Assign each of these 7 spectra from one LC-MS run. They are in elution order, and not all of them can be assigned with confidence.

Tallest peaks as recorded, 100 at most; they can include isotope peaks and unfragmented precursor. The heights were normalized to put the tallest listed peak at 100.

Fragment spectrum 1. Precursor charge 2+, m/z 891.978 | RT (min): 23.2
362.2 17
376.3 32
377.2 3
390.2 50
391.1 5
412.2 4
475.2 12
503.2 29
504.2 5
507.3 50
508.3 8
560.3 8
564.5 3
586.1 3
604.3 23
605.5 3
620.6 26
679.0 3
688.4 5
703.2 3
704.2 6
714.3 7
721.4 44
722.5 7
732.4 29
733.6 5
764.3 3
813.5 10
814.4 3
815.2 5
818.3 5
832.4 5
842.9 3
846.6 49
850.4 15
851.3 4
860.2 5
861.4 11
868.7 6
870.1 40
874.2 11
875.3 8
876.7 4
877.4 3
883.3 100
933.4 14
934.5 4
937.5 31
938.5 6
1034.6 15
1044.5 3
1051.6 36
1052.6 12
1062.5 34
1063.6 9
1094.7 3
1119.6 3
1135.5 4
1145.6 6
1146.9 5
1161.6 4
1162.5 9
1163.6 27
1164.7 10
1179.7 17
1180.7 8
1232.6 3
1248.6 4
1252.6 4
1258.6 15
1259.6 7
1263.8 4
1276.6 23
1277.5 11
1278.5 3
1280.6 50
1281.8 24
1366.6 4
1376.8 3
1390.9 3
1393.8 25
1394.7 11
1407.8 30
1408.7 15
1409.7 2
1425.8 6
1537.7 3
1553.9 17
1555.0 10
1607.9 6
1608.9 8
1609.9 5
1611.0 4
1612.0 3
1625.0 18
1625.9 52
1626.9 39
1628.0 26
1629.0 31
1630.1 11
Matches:
1. [+229.1629]-C[+57.0215]ITQNSETIMK[+229.1629] - almost certain, 99%
Share of listed intensity explained: 63%
Precursor neutral mass: 1781.941 Da
Ion assignments: 883.3 is precursor-18^2 | 1280.6 is y9 | 507.3 is y2 | 390.2 is b1 | 721.4 is y4 | 1051.6 is y7 | 1062.5 is b7 | 376.3 is y1 | 937.5 is y6 | 1407.8 is b10 | 503.2 is b2 | 732.4 is b4 | 1163.6 is b8 | 1393.8 is y10 | 1281.8 is y9 iso1 | 604.3 is b3 | 1276.6 is b9 | 362.2 is a1 | 1179.7 is y8 | 1408.7 is b10 iso1 | 850.4 is y5 | 1258.6 is b9-18 | 933.4 is b6 | 1052.6 is y7 iso1 | 475.2 is a2 | 1277.5 is b9 iso1 | 1394.7 is y10 iso1 | 1164.7 is b8 iso1 | 1162.5 is y8-17 | 1063.6 is b7 iso1 | 1180.7 is y8 iso1 | 508.3 is y2 iso1 | 714.3 is b4-18 | 722.5 is y4 iso1 | 938.5 is y6 iso1 | 1145.6 is b8-18 | 391.1 is b1 iso1 | 504.2 is b2 iso1 | 832.4 is y5-18 | 733.6 is b4 iso1 | 1248.6 is a9 | 1161.6 is y8-18 | 934.5 is b6 iso1 | 851.3 is y5 iso1 | 1135.5 is a8 | 377.2 is y1 iso1 | 1376.8 is y10-17 | 605.5 is b3 iso1 | 1044.5 is b7-18

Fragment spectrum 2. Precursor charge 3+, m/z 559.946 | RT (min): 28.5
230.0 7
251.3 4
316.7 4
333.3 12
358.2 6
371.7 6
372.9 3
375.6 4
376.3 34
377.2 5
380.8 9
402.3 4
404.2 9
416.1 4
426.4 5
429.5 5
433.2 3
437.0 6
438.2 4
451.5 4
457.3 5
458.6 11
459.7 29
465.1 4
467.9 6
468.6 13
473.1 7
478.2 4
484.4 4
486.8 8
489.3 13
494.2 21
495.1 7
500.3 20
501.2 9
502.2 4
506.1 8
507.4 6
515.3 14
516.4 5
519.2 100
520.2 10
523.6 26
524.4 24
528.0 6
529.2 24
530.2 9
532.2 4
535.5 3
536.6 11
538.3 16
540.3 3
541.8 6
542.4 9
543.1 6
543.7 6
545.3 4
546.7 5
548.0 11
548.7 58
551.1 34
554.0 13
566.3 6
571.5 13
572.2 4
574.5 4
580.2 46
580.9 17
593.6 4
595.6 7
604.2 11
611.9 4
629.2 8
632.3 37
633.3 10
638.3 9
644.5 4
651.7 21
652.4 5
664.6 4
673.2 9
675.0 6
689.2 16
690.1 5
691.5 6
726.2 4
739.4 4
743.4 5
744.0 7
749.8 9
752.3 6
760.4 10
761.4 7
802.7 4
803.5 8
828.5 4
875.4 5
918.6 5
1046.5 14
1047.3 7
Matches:
1. [+229.1629]-WLC[+57.0215]NDQIDAGTR - almost certain, 99%
Share of listed intensity explained: 37%
Precursor neutral mass: 1676.816 Da
Ion assignments: 519.2 is y5 | 580.2 is b7^2 | 632.3 is y6 | 523.6 is b6^2 | 529.2 is b2 | 689.2 is b3 | 1046.5 is b6 | 571.5 is b7-18^2 | 554.0 is precursor-18^3 | 333.3 is y3 | 520.2 is y5 iso1 | 633.3 is y6 iso1 | 760.4 is y7 | 673.2 is b9^2 | 404.2 is y4 | 530.2 is b2 iso1 | 380.8 is y7^2 | 803.5 is b4 | 1047.3 is b6 iso1 | 690.1 is b3 iso1 | 875.4 is y8 | 316.7 is y6^2 | 416.1 is b1

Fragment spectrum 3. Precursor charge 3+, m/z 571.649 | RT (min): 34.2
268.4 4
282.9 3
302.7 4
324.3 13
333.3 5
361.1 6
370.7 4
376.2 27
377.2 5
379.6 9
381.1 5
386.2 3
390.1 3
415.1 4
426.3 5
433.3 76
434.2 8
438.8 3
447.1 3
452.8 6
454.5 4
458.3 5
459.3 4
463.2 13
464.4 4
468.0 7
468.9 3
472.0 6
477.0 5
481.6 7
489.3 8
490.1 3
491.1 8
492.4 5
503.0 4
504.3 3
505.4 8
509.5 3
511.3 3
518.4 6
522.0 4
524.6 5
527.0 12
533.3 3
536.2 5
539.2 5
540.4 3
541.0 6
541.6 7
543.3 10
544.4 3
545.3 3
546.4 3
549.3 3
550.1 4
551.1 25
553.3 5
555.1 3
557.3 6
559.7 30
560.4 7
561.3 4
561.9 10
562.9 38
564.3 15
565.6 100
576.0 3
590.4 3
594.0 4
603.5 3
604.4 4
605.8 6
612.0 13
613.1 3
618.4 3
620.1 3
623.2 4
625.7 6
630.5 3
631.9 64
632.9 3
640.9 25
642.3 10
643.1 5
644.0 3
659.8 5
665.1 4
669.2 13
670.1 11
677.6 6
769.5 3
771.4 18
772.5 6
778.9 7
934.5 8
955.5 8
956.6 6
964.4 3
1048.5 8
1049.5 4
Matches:
1. [+229.1629]-EIAVEYNTMGK[+229.1629] - almost certain, 99%
Share of listed intensity explained: 44%
Precursor neutral mass: 1711.925 Da
Ion assignments: 565.6 is precursor-18^3 | 433.3 is y2 | 631.9 is b9-18^2 | 376.2 is y1 | 640.9 is b9^2 | 771.4 is b5 | 564.3 is y3 | 463.2 is y6-17^2 or y6-18^2 | 642.3 is b4 | 543.3 is b3 | 934.5 is b6 | 1048.5 is b7 | 434.2 is y2 iso1 | 772.5 is b5 iso1 | 643.1 is b4 iso1 | 1049.5 is b7 iso1 | 544.4 is b3 iso1

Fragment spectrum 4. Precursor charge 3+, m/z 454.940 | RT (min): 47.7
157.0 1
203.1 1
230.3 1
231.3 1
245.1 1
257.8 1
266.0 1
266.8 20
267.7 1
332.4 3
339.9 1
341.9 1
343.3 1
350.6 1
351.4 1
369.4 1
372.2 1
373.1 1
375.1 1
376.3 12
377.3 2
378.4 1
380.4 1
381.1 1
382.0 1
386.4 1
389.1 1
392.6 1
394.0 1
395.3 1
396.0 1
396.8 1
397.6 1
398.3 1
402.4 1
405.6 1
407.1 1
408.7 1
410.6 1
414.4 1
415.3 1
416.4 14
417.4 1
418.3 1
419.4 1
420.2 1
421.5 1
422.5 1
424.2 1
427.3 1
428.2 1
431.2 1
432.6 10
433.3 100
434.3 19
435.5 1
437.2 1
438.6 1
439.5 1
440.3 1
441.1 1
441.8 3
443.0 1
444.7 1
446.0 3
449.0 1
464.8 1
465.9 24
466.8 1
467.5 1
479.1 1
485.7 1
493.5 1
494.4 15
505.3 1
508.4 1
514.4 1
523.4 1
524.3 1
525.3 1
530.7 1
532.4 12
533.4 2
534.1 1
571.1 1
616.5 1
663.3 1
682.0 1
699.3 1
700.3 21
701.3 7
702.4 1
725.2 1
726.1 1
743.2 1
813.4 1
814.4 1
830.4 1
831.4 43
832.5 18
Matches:
1. [+229.1629]-LIDEMVGK[+229.1629] - almost certain, 99%
Share of listed intensity explained: 87%
Precursor neutral mass: 1361.798 Da
Ion assignments: 433.3 is y2 | 831.4 is b5 | 465.9 is b6^2 | 700.3 is b4 | 266.8 is y3^2 | 434.3 is y2 iso1 | 832.5 is b5 iso1 | 494.4 is b7^2 | 416.4 is b5^2 | 532.4 is y3 | 376.3 is y1 | 701.3 is b4 iso1 | 332.4 is y4^2 | 446.0 is y6-17^2 | 533.4 is y3 iso1 | 377.3 is y1 iso1

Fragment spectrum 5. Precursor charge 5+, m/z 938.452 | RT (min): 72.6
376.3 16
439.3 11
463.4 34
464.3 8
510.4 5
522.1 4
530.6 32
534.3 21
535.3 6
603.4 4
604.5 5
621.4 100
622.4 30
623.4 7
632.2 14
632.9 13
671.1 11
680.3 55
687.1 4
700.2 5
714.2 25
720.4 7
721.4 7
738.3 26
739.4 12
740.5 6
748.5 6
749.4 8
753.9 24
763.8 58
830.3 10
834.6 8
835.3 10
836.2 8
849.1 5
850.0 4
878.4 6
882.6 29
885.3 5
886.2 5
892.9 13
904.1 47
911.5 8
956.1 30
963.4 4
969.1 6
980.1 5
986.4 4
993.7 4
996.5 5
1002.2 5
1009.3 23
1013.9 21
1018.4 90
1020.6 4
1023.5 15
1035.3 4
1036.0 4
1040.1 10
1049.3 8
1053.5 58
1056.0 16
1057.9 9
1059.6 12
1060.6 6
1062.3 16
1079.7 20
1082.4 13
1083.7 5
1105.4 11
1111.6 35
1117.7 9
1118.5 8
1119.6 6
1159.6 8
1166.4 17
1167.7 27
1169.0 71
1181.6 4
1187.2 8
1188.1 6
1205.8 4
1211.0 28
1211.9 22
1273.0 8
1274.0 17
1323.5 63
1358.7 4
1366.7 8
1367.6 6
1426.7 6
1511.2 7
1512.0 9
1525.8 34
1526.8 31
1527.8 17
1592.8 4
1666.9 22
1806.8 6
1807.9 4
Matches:
1. [+229.1629]-AFDEDEDDPYVPMRPGVATPLVSSSDYM[+15.9949]PMAPQNVSASK[+229.1629] - about even, 60%
2. [+229.1629]-AFDEDEDDPYVPMRPGVATPLVSSSDYMPM[+15.9949]APQNVSASK[+229.1629] - less likely, 30%
The site of the modification is ambiguous.
Precursor neutral mass: 4687.224 Da
Ion assignments under the best match: 621.4 is y4 | 680.3 is y11^2 | 463.4 is y2 | 1525.8 is b11 | 530.6 is y8^2 | 1526.8 is b11 iso1 | 622.4 is y4 iso1 | 534.3 is y3 | 1166.4 is b8 | 376.3 is y1 | 1082.4 is b17^2 or y29-18^3 | 1059.6 is y8 | 835.3 is y13^2 | 1117.7 is b18^2 | 1366.7 is b23^2 | 1273.0 is b21^2 | 464.3 is y2 iso1 | 834.6 is y6 | 720.4 is y5 | 1060.6 is y8 iso1 | 1426.7 is b10 | 603.4 is y4-18 | 1358.7 is y11

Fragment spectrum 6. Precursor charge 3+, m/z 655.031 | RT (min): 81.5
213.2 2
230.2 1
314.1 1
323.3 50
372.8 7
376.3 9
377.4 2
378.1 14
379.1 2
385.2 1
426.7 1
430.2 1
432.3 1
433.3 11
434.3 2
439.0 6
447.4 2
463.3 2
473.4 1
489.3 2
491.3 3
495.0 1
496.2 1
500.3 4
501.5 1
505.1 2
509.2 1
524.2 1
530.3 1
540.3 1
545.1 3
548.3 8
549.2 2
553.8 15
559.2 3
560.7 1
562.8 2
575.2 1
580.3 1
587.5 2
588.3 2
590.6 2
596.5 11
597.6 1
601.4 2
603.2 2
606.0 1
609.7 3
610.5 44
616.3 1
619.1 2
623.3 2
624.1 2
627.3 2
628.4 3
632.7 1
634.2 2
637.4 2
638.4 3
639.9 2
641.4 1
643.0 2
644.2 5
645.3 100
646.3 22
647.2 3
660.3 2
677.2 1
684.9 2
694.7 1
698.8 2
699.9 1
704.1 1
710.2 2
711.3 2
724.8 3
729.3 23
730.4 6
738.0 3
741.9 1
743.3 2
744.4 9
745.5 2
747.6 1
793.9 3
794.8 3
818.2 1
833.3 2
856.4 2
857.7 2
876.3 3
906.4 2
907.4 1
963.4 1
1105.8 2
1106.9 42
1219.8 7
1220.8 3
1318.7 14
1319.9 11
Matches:
1. [+229.1629]-SLEGIFDDIVPDGK[+229.1629] - almost certain, 99%
Share of listed intensity explained: 71%
Precursor neutral mass: 1962.071 Da
Ion assignments: 645.3 is y4 | 323.3 is y4^2 | 610.5 is b9^2 | 1106.9 is b8 | 729.3 is b5 | 646.3 is y4 iso1 | 553.8 is b8^2 | 1318.7 is b10 | 1319.9 is b10 iso1 | 433.3 is y2 | 376.3 is y1 | 744.4 is y5 | 548.3 is y3 | 372.8 is y5^2 | 1219.8 is b9 | 730.4 is b5 iso1 | 1220.8 is b9 iso1 | 559.2 is b3 | 628.4 is y4-17 | 601.4 is b9-18^2 | 549.2 is y3 iso1 | 857.7 is y6 | 745.5 is y5 iso1 | 377.4 is y1 iso1 | 434.3 is y2 iso1

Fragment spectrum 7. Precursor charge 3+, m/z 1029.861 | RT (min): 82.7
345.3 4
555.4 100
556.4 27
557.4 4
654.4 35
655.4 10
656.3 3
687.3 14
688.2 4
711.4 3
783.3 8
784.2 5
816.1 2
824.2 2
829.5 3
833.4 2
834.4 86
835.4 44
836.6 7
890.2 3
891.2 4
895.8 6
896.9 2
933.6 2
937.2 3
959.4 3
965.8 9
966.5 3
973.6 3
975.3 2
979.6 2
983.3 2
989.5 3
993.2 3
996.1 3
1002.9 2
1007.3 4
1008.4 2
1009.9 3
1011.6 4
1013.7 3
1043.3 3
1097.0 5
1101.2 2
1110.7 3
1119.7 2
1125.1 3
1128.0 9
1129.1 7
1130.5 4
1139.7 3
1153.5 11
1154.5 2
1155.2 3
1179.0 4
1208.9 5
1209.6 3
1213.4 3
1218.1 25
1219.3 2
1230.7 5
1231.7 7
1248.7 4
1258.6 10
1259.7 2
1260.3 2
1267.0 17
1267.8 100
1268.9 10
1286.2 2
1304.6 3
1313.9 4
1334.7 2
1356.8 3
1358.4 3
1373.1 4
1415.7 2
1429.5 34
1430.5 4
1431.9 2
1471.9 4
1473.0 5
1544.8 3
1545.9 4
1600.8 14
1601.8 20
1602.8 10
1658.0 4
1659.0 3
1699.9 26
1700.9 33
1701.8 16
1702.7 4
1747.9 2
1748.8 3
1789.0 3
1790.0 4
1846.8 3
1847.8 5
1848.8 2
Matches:
1. [+229.1629]-ESQIFPPTTGGAELMC[+57.0215]QDLEVPLLGR - almost certain, 99%
Share of listed intensity explained: 41%
Precursor neutral mass: 3086.561 Da
Ion assignments: 555.4 is y5 | 834.4 is b5 | 835.4 is b5 iso1 | 654.4 is y6 | 556.4 is y5 iso1 | 1267.0 is b21^2 | 687.3 is b4 | 1153.5 is b19^2 | 655.4 is y6 iso1 | 1128.0 is y21^2 | 965.8 is b16-18^2 | 1230.7 is b9 | 688.2 is b4 iso1 | 1011.6 is y9 | 1544.8 is b13 | 1139.7 is y10 | 1415.7 is b12

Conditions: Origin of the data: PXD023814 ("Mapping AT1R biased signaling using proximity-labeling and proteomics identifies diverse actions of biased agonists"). Sample species: Homo sapiens. Sample conditions: material: cells (streptavidin-enriched proximity-labeled proteins); genotype: doxycycline-inducible AT1R-APEX overexpression; extract: biotin-streptavidin enrichment; method: TMT multiplexed labeling, Orbitrap. Peptides were generated by digestion with trypsin. Fragmentation = CID. Fragment masses are of low resolution, good to about 0.5 m/z.